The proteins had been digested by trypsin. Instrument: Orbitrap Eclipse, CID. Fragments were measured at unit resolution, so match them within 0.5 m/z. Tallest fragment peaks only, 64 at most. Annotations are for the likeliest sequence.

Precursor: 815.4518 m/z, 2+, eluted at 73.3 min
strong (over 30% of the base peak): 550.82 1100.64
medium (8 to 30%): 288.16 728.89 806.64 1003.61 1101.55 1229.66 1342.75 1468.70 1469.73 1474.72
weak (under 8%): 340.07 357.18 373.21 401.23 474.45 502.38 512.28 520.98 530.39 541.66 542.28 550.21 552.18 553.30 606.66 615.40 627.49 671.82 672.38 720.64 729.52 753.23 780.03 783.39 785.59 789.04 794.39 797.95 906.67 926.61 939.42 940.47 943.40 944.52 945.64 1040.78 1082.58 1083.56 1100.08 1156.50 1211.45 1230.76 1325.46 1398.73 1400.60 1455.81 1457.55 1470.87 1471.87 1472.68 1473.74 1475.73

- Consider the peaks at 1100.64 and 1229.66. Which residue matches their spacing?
  Gap 129.02: glutamate (E), residue mass 129.04.

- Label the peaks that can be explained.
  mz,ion
288.16,y2 or b2
373.21,a3
401.23,b3
530.39,b4
550.82,y7²⁺
615.40,y8²⁺
728.89,y10²⁺
806.64,precursor-H2O²⁺
1003.61,y6
1082.58,y7-H2O
1083.56,y7-NH3
1100.64,y7
1101.55,y7+i
1156.50,b7
1229.66,y8
1230.76,y8+i
1342.75,y9
1455.81,b10

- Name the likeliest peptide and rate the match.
  [+42.0106]-MNLEPPK[+304.2071]GEIR 99%

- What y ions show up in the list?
  y6, y7, y8, y9 and y10.

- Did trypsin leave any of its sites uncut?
  Yes, 1; the enzyme did not cut after K7.